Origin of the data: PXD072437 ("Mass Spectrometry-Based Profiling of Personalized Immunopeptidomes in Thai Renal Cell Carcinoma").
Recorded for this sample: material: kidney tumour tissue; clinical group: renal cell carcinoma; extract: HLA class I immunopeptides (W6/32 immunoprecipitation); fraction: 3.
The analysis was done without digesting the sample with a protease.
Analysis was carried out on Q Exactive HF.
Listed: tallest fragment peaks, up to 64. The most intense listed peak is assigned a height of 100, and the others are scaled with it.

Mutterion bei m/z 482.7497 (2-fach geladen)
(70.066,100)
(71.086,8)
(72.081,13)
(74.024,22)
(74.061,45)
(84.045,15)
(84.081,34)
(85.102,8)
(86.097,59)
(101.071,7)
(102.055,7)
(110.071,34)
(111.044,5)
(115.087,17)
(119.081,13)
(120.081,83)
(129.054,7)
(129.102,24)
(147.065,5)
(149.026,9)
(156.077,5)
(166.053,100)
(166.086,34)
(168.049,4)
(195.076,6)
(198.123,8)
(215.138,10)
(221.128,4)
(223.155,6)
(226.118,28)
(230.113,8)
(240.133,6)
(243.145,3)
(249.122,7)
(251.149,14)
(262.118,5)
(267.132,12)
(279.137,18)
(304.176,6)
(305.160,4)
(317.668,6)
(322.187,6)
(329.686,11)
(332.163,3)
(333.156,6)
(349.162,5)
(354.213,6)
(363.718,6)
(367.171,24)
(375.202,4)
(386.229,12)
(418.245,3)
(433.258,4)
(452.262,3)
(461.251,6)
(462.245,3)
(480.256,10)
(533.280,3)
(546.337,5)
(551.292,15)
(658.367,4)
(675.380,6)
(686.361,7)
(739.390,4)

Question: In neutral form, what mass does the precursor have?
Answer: 963.485 Da, the result of (m/z minus 1.00728) times 2.

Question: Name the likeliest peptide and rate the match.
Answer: {"PQKAGGFLM[Oxidation]": "90%"}

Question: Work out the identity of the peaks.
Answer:
- immonium P, 70.066
- immonium Q-NH3, 84.045
- immonium K-NH3, 84.081
- immonium L/I, 86.097
- immonium Q, 101.071
- y1-CH4SO+, 102.055
- immonium F, 120.081
- y1+, 166.053
- a2+, 198.123
- y2-CH4SO+, 215.138
- b2+, 226.118
- internal GGF, 262.118
- y2+, 279.137
- internal AGGF, 333.156
- b3+, 354.213
- internal GGFL, 375.202
- a7+, 658.367
- y7-CH4SO+, 675.380
- b7+, 686.361

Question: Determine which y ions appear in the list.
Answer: y1 and y2.

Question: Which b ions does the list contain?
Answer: b2, b3 and b7.

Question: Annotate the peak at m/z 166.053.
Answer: m/z: 166.053 | Ion: y1+ | Description: the last residue (M), charge 1+